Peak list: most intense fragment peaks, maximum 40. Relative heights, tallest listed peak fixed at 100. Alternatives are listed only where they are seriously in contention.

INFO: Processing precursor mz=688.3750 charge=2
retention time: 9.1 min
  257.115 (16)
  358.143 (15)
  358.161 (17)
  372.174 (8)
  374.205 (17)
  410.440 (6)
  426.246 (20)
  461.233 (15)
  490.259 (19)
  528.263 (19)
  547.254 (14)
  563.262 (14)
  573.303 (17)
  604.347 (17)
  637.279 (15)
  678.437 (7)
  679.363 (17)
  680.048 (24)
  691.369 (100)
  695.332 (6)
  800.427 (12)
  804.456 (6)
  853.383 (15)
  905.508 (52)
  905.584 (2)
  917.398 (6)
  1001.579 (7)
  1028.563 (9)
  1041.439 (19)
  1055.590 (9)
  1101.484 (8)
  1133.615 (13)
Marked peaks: 604.347 is y5, 691.369 is y6 +S, 804.456 is y7 +I, 905.508 is y8 +T, 1133.615 is y10 +DL, 358.161 is b3 +ELD, 679.363 is parent-H2O++
Candidates, best first:
1. ELDLTISAETRK (confidence 99%)
Calculated mass: 1374.7355 Da
Error: -0.0 ppm
Explained intensity: 41%
Precursor neutral mass: 1374.735 Da

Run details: Proteolytic enzyme: trypsin.